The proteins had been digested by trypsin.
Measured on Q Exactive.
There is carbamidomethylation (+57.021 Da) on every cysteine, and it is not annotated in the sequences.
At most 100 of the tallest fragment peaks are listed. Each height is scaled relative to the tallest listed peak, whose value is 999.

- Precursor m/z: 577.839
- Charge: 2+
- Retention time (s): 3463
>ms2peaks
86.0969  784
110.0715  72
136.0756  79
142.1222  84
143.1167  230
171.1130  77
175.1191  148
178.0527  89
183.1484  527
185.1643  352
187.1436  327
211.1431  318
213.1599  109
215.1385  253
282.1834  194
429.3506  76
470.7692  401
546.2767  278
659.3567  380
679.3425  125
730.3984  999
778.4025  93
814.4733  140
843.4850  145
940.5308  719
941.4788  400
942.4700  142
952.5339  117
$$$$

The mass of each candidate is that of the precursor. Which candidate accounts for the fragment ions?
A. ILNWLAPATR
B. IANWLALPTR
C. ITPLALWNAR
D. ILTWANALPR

Candidate C. The number of matched b and y ions is 2 for A, 1 for B, 8 for C and 1 for D.

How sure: 99%
Ion assignments: y(6) (730.40); imm L/I (86.10); y(8) (940.53); internal-PL-CO (183.15); y(8)++ (470.77); y(5) (659.36); a(2) (187.14); internal-PL (211.14); y(4) (546.28); b(2) (215.14); y(1) (175.12); y(7) (843.49)